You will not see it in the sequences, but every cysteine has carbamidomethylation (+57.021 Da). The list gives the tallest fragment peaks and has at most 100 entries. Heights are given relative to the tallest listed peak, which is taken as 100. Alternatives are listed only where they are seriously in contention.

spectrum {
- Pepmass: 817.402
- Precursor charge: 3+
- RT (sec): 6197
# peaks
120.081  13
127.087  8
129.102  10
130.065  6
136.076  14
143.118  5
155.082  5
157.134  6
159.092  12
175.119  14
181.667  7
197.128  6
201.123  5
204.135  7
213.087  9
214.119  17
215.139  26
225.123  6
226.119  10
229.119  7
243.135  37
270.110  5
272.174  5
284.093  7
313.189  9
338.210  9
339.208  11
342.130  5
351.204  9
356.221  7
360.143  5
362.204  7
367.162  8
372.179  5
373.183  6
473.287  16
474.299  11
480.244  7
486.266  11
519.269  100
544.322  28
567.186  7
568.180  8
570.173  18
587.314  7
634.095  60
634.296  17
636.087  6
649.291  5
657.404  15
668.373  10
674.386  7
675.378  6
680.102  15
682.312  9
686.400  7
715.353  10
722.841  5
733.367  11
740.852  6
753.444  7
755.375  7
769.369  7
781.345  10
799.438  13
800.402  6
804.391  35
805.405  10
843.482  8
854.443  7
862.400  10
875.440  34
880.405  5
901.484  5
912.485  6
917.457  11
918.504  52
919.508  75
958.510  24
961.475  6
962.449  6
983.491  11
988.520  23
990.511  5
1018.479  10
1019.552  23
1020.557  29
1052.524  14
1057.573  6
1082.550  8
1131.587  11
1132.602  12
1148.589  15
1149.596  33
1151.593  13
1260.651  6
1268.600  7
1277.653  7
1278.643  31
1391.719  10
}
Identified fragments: 175.12 = y1 | 519.27 = y4 | 634.30 = y5 | 733.37 = y6 | 804.39 = y7 | 875.44 = y8 | 988.52 = y9 | 214.12 = b2 | 313.19 = b3 | 862.40 = b8 | 961.48 = b9 | 715.35 = y6-H2O | 270.11 = internal DPG | 120.08 = F immonium | 159.09 = W immonium
Ranking:
1. VNVESGEFVEGDTVIAAVDPGW(+3.99)R [0.85]
Modified residues: oxidation to kynurenine on W22; Chemical formula: C107H164N28O38; Monoisotopic mass: 2449.1761 Da; Share of listed intensity explained: 23%; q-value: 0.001; Protein: Alanine--tRNA ligase (alaS, P9WFW7); Location: 555-577

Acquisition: The sample derives from Mycobacterium tuberculosis H37Rv. Digested with trypsin. Acquisition was done on Orbitrap Eclipse.